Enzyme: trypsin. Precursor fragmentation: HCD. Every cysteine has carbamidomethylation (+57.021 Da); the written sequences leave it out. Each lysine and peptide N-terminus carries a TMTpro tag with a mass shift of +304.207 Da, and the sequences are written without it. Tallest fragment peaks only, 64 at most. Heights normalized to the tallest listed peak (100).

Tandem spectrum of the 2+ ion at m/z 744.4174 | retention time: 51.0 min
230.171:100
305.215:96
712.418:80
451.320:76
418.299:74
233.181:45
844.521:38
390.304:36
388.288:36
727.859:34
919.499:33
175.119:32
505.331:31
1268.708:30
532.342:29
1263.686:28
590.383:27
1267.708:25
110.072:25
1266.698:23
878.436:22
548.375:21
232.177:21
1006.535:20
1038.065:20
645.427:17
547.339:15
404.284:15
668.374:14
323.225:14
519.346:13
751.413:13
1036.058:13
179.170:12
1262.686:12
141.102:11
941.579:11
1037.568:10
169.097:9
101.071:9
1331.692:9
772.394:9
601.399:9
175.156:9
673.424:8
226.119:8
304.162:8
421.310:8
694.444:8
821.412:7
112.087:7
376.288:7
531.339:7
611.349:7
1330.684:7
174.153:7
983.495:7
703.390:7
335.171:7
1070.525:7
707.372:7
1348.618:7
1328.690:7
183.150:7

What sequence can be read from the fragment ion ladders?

The precursor ion at m/z 744.4174 carries charge 2+, so its neutral mass is 1486.820 Da.

Stepping through the y ions from the C-terminus, beginning from water plus a proton (19.018):
y1 451.320: +432.302 = K(+304.21)
y2 611.349: +160.029 = C(+57.02)
y3 668.374: +57.025 = G
y 983.495: +315.121 = a gap, perhaps E + W
y 1070.525: +87.030 = S
Gap between the last y ion and the whole peptide (MH+): 417.30 = L/I with the terminal +304.21

b ions: N-terminus first, starting mass one proton (1.007):
b1 418.299: +417.292 = L/I with the terminal +304.21
b2 505.331: +87.032 = S
b4 673.424: +168.093 = a gap, perhaps A + P

Across the two ladders, b 673.424 to the complement of y 668.374: 147.04 = M(+15.99)

Putting the steps together: LS[gap 168.093]M[Oxidation]GCK. This is not a full sequence. Each L may be isoleucine.

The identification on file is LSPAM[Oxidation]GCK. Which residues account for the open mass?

168.093: PA, 168.090 by calculation
Whole peptide: calculated 1486.813 Da, measured 1486.820.

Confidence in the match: almost certain
Explained peaks:
- y1 +K, 451.320
- y2 +C, 611.349
- y3 +G, 668.374
- y6 +PAM[Oxidation], 983.495
- y7 +S, 1070.525
- b1 +L, 418.299
- b2 +S, 505.331
- b4 +PA, 673.424
- y4-CH4SO, 751.413
- y6-CH4SO, 919.499
- y7-CH4SO, 1006.535
- a1, 390.304
- a4, 645.427
- precursor-CH4SO²⁺, 712.418
- whole tag, 305.215